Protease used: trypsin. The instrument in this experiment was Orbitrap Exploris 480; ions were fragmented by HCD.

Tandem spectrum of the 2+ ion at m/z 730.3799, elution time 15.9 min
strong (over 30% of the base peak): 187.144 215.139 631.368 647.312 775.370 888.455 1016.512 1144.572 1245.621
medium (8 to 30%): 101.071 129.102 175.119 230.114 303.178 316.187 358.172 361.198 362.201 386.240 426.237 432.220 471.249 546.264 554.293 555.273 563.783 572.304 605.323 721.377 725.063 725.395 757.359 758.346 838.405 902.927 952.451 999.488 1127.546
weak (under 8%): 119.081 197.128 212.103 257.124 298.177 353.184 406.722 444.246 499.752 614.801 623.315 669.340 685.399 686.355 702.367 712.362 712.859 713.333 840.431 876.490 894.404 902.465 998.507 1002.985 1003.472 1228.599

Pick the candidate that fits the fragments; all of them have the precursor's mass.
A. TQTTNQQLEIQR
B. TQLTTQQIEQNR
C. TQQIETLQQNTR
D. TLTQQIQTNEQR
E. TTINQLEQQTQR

TLTQQIQTNEQR (D).

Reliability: very high, 99%
Peak identities:
ion	m/z
y1	175.119
y2	303.178
y3	432.220
y4	546.264
y5	647.312
y6	775.370
y7	888.455
y8	1016.512
y9	1144.572
y10	1245.621
y10 2+	623.315
b2	215.139
b3	316.187
b4	444.246
b5	572.304
y6-H2O	757.359
y6-NH3	758.346
y8-H2O	998.507
y8-NH3	999.488
y8-H2O 2+	499.752
y9-NH3	1127.546
y9-H2O 2+	563.783
y10-NH3	1228.599
y10-NH3 2+	614.801
b2-H2O	197.128
b3-H2O	298.177
b4-H2O	426.237
b5-H2O	554.293
b5-NH3	555.273
a2	187.144
p-H2O 2+	721.377
TQ-H2O internal	212.103
TQ internal	230.114
QQ internal	257.124
TQQ internal	358.172
Imm-Q	101.071